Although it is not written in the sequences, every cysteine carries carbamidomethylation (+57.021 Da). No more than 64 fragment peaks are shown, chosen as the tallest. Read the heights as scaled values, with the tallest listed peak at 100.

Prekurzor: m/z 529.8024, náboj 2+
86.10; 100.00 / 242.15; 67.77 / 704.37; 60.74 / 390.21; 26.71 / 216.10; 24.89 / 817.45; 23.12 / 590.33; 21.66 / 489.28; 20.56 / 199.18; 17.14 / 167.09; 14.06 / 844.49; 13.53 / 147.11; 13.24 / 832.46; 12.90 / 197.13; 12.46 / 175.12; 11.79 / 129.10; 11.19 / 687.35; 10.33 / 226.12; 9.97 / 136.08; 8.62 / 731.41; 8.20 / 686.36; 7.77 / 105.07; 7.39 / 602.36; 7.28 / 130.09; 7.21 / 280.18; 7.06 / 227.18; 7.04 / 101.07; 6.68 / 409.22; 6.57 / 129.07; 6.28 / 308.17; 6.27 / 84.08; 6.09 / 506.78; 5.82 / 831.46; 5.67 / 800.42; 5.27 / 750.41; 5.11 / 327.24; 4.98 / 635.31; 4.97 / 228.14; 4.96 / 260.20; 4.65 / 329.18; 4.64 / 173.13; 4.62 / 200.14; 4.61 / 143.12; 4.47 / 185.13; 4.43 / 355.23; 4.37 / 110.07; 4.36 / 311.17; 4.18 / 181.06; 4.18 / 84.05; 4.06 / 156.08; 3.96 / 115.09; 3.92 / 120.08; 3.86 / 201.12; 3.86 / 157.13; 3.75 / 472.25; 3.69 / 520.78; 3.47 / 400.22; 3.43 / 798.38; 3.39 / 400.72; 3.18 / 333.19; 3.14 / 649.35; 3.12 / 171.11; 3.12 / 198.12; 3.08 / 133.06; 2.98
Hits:
  GALLNTVGSAR	almost certain, 99%
Modifications: none
Chemical formula: C44H79N15O15
Mass error: +2.1 ppm
Intensity explained: 68%
Cleavages seen: 8 of 10
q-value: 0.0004
Species: Psylliodes chrysocephalus
Order taken from the database: G1-A2, S9-A10
Peak assignments:
175.12: y1 +R
333.19: y3 +SA
390.21: y4 +G
489.28: y5 +V
590.33: y6 +T
704.37: y7 +N
817.45: y8 +L
129.07: b2 +GA
242.15: b3 +L
355.23: b4 +L
472.25: y5-NH3
686.36: y7-H2O
687.35: y7-NH3
800.42: y8-NH3
400.22: y8-H2O++
400.72: y8-NH3++
101.07: a2
327.24: a4
157.13: internal AL-CO
173.13: internal TV-CO
185.13: internal AL
199.18: internal LL-CO
200.14: internal LN-CO
201.12: internal TV
216.10: internal NT
227.18: internal LL
228.14: internal LN
311.17: internal LNT-H2O
329.18: internal LNT
86.10: imm. L/I

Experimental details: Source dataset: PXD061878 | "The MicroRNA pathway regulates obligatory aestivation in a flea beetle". Species: Psylliodes chrysocephalus. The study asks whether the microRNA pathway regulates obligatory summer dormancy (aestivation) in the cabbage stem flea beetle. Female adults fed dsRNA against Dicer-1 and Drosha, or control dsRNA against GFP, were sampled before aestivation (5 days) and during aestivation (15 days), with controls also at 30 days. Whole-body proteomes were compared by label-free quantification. Conditions of this sample: material: whole body, adult females (pool of 4). Proteolytic enzyme: trypsin. Data were collected with HCD fragmentation on Q Exactive.